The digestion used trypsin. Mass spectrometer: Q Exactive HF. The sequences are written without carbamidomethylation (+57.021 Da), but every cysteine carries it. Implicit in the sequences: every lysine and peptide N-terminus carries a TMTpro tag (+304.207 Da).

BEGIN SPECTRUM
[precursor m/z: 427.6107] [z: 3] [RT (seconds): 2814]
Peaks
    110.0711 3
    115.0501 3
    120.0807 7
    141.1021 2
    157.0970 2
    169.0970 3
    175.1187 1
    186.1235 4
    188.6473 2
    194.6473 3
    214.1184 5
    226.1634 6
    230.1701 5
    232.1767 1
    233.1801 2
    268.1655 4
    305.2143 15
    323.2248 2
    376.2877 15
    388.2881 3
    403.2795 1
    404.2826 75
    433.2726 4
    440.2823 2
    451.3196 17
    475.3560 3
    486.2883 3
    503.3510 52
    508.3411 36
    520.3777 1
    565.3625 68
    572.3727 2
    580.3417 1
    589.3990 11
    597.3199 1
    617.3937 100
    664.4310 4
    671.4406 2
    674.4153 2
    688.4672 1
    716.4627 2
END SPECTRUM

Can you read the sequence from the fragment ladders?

The precursor m/z of 427.6107 at charge 3+ translates to a neutral mass of 1279.810 Da.

y ions, from the C-terminus, starting at water plus a proton (19.018):
y1 451.3196: +432.3018 = K(+304.21)
y2 508.3411: +57.0215 = G
y3 565.3625: +57.0214 = G
y4 664.4310: +99.0685 = V
The gap from the last y ion to the whole peptide (MH+) is 616.39, which corresponds to a gap, not read here

The b series is read from the N-terminus and starts from a proton (1.007):
b1 404.2826: +403.2753 = V with the terminal +304.21
b2 503.3510: +99.0684 = V
b3 617.3937: +114.0427 = N
b4 716.4627: +99.0690 = V
End of the b ladder to MH+ - H2O: 546.34 = a gap that fits K(+304.21) + N (order open)

The assignment is VVNVGGK, and calculation gives its mass as 1279.811 Da.

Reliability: 0.99
Peaks accounted for:
b3: 617.39
b1: 404.28
y3: 565.36
b2: 503.35
y2: 508.34
y1: 451.32
intact tag: 305.21
a1: 376.29
a3: 589.40
y1^2: 226.16
internal VN: 214.12
internal VN-CO: 186.12
y4: 664.43
internal GG: 115.05
a2: 475.36
b4: 716.46
internal VG: 157.10
a4: 688.47